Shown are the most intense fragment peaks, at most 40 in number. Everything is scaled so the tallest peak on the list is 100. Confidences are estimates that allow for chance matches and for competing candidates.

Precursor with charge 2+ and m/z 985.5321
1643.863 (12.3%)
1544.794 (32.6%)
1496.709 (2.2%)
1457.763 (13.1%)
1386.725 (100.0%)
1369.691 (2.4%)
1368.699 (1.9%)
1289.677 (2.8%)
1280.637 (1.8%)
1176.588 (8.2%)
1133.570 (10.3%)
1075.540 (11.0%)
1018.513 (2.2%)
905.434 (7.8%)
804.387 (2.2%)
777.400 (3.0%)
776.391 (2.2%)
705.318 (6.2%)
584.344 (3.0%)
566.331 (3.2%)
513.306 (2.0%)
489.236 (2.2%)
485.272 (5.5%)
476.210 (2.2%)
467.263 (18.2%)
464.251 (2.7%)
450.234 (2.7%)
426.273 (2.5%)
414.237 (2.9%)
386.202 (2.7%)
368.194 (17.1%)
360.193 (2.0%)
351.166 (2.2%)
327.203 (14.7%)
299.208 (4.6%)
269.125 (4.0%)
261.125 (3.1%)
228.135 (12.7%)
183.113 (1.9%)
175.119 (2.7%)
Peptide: GAVVVSAPLTGITVTQGEDR, almost certain
Modified residues: none | Chemical formula: C84H144N24O30 | Calculated mass: 1969.0480 Da | Precursor mass error: +0.8 ppm | Backbone bonds with an ion: 14 of 19 | From protein: GFA family protein (HWQ14_15740, A0A7H8UGT5) | Species: Enterobacter cloacae | Order taken from the database: G1-V3, T15-Q16, G17-D19
Fragment ions: y1 at 175.119 | b3 at 228.135 | a4 at 299.208 | b4 at 327.203 | int(VTQG) at 386.202 | b5 at 426.273 | y4 at 476.210 | b6 at 513.306 | b7-18 at 566.331 | b7 at 584.344 | y6 at 705.318 | y7 at 804.387 | y8 at 905.434 | y9 at 1018.513 | y10 at 1075.540 | y11 at 1176.588 | y12 at 1289.677 | y13-17 at 1369.691 | y13 at 1386.725 | y14 at 1457.763 | y15 at 1544.794 | y16 at 1643.863

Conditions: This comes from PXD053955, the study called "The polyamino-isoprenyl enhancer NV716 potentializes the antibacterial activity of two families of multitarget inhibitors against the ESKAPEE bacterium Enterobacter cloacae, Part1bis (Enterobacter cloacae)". This sample is of Enterobacter cloacae origin. Sample details: strain: ATCC 23355; material: cell lysate; extract: streptavidin enrichment of click-labelled proteins. Protease for the digest: trypsin. Tandem mass spectra were obtained on Q Exactive Plus. Where isotope peaks gave a fragment's charge, it was converted to its singly charged m/z.